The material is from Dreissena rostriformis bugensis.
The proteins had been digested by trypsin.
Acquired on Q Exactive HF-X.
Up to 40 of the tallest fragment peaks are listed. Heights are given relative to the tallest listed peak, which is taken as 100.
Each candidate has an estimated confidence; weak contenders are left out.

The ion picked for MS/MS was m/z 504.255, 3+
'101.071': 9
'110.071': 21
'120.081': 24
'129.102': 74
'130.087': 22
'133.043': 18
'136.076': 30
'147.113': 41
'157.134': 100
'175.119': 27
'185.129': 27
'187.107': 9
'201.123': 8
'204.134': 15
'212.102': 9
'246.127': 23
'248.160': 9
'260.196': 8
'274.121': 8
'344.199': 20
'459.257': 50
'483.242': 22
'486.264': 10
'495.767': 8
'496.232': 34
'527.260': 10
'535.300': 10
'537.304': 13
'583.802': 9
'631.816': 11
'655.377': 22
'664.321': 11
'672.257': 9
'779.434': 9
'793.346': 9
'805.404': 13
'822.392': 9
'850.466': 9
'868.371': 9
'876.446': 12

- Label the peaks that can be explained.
  Imm-H = 110.071; y1-H2O = 129.102; y1-NH3 = 130.087; Imm-C(cam) = 133.043; y1 = 147.113; a2 = 157.134; b2 = 185.129; internal-PN = 212.102; internal-IC(cam)-CO = 246.127; y2 = 248.160; internal-IC(cam) = 274.121; y4 = 459.257; y9++ = 527.260; y10++ = 583.802; y6 = 655.377

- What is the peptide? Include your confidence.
  AIC(cam)IM(ox)NHPVPNTK (99%)

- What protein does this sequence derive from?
  Rab GDP dissociation inhibitor (DPMN_121140, A0A9D4GSZ6, Dreissena polymorpha), residues 301 to 313.

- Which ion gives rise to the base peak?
  For m/z 157.134, the assignment is a2: the first 2 residues (AI), charge 1+, minus CO.

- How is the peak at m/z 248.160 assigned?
  The ion observed at m/z 248.160 is y2. It represents the last 2 residues (TK), charge 1+.